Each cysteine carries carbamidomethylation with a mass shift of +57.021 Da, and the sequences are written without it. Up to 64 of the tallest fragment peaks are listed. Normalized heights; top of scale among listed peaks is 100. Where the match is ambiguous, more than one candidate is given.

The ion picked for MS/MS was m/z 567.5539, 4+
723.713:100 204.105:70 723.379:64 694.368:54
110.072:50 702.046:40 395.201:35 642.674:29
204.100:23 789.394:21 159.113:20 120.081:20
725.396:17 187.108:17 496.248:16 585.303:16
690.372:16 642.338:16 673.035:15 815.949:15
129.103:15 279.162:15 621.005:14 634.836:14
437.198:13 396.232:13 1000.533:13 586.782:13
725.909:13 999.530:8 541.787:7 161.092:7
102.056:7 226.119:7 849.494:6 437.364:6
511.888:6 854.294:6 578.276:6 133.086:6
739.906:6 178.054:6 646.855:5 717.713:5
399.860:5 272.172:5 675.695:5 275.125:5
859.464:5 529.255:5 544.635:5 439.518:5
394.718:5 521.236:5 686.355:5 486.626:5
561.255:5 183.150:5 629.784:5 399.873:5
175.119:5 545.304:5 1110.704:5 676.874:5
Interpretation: VSGVFPRPHGPHPLPM[Oxidation]TATPR
Conf.: 90%
Formula: C102H159N31O26S
Theoretical neutral mass: 2266.1793 Da
Precursor error: +3.2 ppm
Intensity explained: 51%
Species: Homo sapiens
Precursor neutral mass: 2266.186 Da
Matched peaks: immonium H (110.072) | immonium F (120.081) | a2 (159.113) | y1 (175.119) | b2 (187.108) | b3-H2O (226.119) | y2 (272.172) | y7 2+ (395.201) | y5 (545.304) | b12 2+ (634.836) | y17 3+ (642.338) | y17 3+ M+1 (642.674) | y19 3+ (694.368) | y20 3+ (723.379) | y20 3+ M+1 (723.713) | y7-CH4SO (725.396) | b14 2+ (739.906) | y7 (789.394) | y9 (999.530)

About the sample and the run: Sample organism: Homo sapiens. Recorded for this sample: strain: U2OS; material: cells; method: Q Exactive HF; fraction: F6. The digest was prepared with trypsin. Peptide fragmentation: HCD.